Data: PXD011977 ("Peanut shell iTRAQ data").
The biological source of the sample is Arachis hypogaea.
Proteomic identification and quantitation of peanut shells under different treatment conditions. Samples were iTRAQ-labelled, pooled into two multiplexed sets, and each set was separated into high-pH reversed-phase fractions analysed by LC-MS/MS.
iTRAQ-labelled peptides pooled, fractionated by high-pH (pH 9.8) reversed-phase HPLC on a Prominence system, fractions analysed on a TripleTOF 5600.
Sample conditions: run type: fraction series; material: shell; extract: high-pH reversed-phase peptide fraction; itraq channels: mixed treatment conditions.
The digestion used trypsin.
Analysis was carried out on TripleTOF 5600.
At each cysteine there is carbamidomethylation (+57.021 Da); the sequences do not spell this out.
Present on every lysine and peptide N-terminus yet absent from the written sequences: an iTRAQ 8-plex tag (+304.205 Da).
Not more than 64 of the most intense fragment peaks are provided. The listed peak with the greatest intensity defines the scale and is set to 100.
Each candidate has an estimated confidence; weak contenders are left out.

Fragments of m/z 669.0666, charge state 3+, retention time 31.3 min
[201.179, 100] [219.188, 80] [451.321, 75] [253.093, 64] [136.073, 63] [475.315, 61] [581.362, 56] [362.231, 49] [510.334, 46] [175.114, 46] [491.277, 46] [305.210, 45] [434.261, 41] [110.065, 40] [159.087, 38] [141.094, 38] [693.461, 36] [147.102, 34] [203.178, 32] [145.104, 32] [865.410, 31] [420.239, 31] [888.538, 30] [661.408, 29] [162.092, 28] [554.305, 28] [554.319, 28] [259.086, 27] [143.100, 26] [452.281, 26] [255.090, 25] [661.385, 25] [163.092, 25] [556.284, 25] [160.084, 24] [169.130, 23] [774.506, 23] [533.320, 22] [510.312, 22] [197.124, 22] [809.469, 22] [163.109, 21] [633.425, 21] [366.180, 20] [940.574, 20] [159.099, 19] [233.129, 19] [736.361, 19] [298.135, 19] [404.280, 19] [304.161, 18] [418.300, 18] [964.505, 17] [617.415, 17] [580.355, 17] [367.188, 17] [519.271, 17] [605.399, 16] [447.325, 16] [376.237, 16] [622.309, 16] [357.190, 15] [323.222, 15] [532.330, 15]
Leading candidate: GLWLNNNPVLEK - probable
Precursor mass error: +8.1 ppm
Peak assignments: {"y1": 451.32, "b2": 475.32, "b1": 362.23, "intact tag": 305.21, "b5": 888.54, "b3": 661.41, "y4-H2O": 774.51, "y2": 580.36, "a2": 447.33}